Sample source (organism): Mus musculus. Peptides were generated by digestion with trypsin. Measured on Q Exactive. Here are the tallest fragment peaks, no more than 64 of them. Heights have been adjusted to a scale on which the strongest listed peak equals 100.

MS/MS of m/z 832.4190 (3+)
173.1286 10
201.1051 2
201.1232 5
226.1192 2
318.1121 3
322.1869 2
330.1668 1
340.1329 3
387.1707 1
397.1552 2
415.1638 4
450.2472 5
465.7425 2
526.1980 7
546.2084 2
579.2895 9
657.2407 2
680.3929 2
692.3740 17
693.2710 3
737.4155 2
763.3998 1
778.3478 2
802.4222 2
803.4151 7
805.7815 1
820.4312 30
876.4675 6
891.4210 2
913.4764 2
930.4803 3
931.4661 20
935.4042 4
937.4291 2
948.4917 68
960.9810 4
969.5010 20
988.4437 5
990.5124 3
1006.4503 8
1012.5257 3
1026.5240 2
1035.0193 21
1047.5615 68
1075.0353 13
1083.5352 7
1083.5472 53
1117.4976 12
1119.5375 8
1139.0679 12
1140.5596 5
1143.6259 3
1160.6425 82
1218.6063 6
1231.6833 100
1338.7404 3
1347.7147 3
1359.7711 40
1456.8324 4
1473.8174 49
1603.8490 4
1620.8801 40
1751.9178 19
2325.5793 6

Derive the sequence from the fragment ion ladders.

Precursor m/z 832.4190 at 3+ works out to 2494.235 Da neutral mass.

The y series is read from the C-terminus and starts from water plus a proton (19.018):
y2 322.1869: +303.1691 = a gap consistent with F + R
y3 450.2472: +128.0603 = Q
y4 579.2895: +129.0423 = E
y5 692.3740: +113.0845 = L/I
y6 820.4312: +128.0572 = Q
y7 948.4917: +128.0605 = Q
y8 1047.5615: +99.0698 = V
y9 1160.6425: +113.0810 = L/I
y10 1231.6833: +71.0408 = A
y11 1359.7711: +128.0878 = K
y12 1473.8174: +114.0463 = N
y13 1620.8801: +147.0627 = F
y14 1751.9178: +131.0377 = M
Last y ion to MH+: 743.32 = a stretch that the mass alone does not identify

b ladder from the N-terminus, baseline proton = 1.007:
b2 201.1232: +200.1159 = a gap consistent with L/I + S, or T + V
b3 330.1668: +129.0436 = E

The complement of y 1751.9178 lies 414.17 from b 330.1668: a stretch that the mass alone does not identify

So far the sequence reads <200.1159>E<414.17>MFNKALVQQLEQ<303.1691>, with masses in place of the unread parts. Each L may be isoleucine.

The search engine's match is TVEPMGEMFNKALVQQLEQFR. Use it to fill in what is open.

The gap of 200.1159 is TV, calculated 200.116.
The gap of 414.17 is PMGE, calculated 414.157.
The gap of 303.1691 is FR, calculated 303.170.
The whole peptide comes to 2494.235 Da, against 2494.235 measured.

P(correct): 99%
Peaks accounted for: a2 = 173.13, b2 = 201.12, int. MGE = 318.11, y2 = 322.19, b3 = 330.17, int. EPMG = 415.16, y3 = 450.25, y7-H2O^2 = 465.74, int. PMGEM = 546.21, y4 = 579.29, y11^2 = 680.39, y5 = 692.37, int. PMGEMF = 693.27, y12^2 = 737.42, y6-H2O = 802.42, y6 = 820.43, y14^2 = 876.47, y7-H2O = 930.48, y7-NH3 = 931.47, y7 = 948.49, y16-NH3^2 = 960.98, y16^2 = 969.50, y17^2 = 1035.02, y8 = 1047.56, y18-NH3^2 = 1075.04, y18^2 = 1083.55, y19-H2O^2 = 1139.07, y9-NH3 = 1143.63, y9 = 1160.64, y10 = 1231.68, y11 = 1359.77, y12 = 1473.82, y13-NH3 = 1603.85, y13 = 1620.88, y14 = 1751.92